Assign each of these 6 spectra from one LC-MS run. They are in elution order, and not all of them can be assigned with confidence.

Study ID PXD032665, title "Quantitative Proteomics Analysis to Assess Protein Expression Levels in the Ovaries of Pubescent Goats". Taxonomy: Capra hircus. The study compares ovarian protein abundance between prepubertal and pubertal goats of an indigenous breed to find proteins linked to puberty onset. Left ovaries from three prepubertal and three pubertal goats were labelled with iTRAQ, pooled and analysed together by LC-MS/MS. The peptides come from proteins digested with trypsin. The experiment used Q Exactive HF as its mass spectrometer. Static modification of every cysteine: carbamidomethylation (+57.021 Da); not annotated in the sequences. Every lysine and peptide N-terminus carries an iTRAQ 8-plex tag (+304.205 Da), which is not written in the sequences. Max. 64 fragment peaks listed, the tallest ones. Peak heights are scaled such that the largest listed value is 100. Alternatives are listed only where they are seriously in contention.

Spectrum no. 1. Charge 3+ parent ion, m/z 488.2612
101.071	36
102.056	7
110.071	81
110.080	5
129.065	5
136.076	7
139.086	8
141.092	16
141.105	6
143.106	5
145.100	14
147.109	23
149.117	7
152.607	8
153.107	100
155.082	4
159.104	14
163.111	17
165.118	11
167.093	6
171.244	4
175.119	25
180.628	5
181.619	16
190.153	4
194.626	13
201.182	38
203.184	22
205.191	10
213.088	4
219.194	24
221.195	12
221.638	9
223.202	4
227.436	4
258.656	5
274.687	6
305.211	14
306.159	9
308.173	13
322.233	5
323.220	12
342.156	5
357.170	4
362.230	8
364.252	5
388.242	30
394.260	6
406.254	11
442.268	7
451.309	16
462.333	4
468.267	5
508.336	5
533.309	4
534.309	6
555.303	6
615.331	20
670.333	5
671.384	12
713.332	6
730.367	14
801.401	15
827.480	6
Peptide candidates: no reliable match
Neutral mass: 1461.762 Da

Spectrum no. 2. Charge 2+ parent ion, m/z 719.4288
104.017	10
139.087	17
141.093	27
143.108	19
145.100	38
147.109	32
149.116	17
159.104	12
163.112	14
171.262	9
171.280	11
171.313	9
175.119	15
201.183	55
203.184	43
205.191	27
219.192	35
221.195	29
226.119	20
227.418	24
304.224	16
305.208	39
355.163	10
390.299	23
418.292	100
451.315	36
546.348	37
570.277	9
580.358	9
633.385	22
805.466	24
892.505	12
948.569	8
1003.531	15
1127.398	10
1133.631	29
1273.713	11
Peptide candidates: {"IQSPQEK": "70%"}
Neutral mass: 1436.843 Da
Marked peaks:
104.017	10	?
139.087	17	?
141.093	27	?
143.108	19	?
145.100	38	?
147.109	32	?
149.116	17	?
159.104	12	?
163.112	14	?
171.262	9	?
171.280	11	?
171.313	9	?
175.119	15	?
201.183	55	?
203.184	43	?
205.191	27	?
219.192	35	?
221.195	29	?
226.119	20	?
227.418	24	?
304.224	16	?
305.208	39	?
355.163	10	?
390.299	23	a1
418.292	100	b1
451.315	36	y1
546.348	37	b2
570.277	9	?
580.358	9	y2
633.385	22	b3
805.466	24	y4
892.505	12	y5
948.569	8	?
1003.531	15	y6-NH3
1127.398	10	?
1133.631	29	?
1273.713	11	?

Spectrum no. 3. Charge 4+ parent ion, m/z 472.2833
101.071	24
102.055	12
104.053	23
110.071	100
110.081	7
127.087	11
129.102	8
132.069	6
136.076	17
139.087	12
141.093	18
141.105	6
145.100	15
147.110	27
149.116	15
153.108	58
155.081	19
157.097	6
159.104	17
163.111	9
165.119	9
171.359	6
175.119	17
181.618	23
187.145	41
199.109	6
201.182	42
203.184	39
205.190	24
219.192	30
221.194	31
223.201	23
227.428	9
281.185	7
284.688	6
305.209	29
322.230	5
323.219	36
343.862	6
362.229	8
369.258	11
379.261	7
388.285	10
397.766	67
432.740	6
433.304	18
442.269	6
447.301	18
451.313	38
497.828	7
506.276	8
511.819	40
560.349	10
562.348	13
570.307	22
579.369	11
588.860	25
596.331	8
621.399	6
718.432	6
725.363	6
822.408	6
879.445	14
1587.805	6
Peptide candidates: no confident match
Neutral mass: 1885.104 Da

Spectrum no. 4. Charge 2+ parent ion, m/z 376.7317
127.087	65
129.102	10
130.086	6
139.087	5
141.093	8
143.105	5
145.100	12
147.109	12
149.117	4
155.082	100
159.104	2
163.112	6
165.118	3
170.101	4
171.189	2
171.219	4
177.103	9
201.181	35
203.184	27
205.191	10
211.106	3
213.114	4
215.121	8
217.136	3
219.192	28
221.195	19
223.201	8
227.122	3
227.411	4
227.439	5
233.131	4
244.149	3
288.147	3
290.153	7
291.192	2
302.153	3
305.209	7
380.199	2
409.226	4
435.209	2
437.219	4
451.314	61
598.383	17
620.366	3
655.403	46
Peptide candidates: unidentified
Neutral mass: 751.449 Da

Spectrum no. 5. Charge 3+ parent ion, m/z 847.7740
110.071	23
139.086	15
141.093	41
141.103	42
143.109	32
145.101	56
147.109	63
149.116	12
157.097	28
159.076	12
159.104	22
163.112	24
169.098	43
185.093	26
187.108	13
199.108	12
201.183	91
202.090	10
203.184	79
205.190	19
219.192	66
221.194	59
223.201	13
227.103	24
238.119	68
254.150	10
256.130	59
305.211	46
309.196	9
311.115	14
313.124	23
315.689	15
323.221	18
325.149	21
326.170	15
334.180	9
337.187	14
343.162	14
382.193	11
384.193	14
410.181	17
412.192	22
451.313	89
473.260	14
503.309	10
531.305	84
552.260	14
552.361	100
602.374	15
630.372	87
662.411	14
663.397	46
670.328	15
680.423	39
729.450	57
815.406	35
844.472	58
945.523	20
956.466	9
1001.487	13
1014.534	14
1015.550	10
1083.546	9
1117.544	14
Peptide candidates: unidentified
Neutral mass: 2540.300 Da

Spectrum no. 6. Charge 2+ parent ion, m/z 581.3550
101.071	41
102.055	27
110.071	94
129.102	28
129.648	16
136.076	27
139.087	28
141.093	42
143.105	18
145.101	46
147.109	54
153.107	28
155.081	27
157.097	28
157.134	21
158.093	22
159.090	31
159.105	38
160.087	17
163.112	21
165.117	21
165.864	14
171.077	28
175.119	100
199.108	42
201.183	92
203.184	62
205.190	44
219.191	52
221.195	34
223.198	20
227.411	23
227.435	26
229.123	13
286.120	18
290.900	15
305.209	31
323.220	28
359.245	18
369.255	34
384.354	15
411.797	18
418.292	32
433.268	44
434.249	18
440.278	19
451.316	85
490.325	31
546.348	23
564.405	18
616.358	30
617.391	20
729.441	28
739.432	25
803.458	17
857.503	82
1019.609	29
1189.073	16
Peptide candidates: {"QIAWALR": "45%"}
Neutral mass: 1160.695 Da
Marked peaks:
101.071	41	Imm-Q
102.055	27	?
110.071	94	?
129.102	28	?
129.648	16	?
136.076	27	?
139.087	28	?
141.093	42	?
143.105	18	?
145.101	46	?
147.109	54	?
153.107	28	?
155.081	27	?
157.097	28	?
157.134	21	?
158.093	22	y1-NH3
159.090	31	Imm-W
159.105	38	?
160.087	17	?
163.112	21	?
165.117	21	?
165.864	14	?
171.077	28	?
175.119	100	y1
199.108	42	?
201.183	92	?
203.184	62	?
205.190	44	?
219.191	52	?
221.195	34	?
223.198	20	?
227.411	23	?
227.435	26	?
229.123	13	?
286.120	18	?
290.900	15	?
305.209	31	?
323.220	28	?
359.245	18	y3
369.255	34	?
384.354	15	?
411.797	18	?
418.292	32	?
433.268	44	b1
434.249	18	?
440.278	19	?
451.316	85	?
490.325	31	?
546.348	23	b2
564.405	18	?
616.358	30	y5
617.391	20	b3
729.441	28	y6
739.432	25	?
803.458	17	b4
857.503	82	?
1019.609	29	?
1189.073	16	?